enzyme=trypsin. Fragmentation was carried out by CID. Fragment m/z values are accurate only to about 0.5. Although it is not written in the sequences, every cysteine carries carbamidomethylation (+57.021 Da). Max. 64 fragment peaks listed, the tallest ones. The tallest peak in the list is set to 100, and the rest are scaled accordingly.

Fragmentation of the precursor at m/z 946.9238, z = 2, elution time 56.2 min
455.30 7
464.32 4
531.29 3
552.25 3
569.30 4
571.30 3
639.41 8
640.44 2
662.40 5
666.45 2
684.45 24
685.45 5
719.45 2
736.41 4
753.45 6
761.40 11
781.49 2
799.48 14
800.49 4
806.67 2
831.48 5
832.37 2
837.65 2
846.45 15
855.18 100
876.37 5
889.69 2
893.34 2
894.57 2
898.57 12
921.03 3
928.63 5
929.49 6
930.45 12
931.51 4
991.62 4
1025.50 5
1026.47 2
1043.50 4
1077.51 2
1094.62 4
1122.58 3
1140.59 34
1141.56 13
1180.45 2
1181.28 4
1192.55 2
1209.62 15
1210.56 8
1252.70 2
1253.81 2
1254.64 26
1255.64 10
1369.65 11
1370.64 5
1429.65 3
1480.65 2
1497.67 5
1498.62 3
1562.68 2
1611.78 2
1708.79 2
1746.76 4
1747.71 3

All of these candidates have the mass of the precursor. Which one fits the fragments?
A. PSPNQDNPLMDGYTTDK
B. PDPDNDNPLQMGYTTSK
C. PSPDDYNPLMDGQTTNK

A, PSPNQDNPLMDGYTTDK.

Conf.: 99%
Peaks accounted for:
464.32 → y4
639.41 → b6
640.44 → b6 M+1
666.45 → y6-H2O
684.45 → y6
736.41 → b7-NH3
753.45 → b7
781.49 → y7-H2O
799.48 → y7
800.49 → y7 M+1
855.18 → y15²⁺
898.57 → y16²⁺
930.45 → y8
931.51 → y8 M+1
1025.50 → y9-H2O
1043.50 → y9
1077.51 → b10-NH3
1094.62 → b10
1122.58 → y10-H2O
1140.59 → y10
1141.56 → y10 M+1
1192.55 → b11-NH3
1209.62 → b11
1210.56 → b11 M+1
1254.64 → y11
1255.64 → y11 M+1
1369.65 → y12
1370.64 → y12 M+1
1429.65 → b13
1480.65 → y13-NH3
1497.67 → y13
1498.62 → y13 M+1
1611.78 → y14
1708.79 → y15
1746.76 → b16
1747.71 → b16 M+1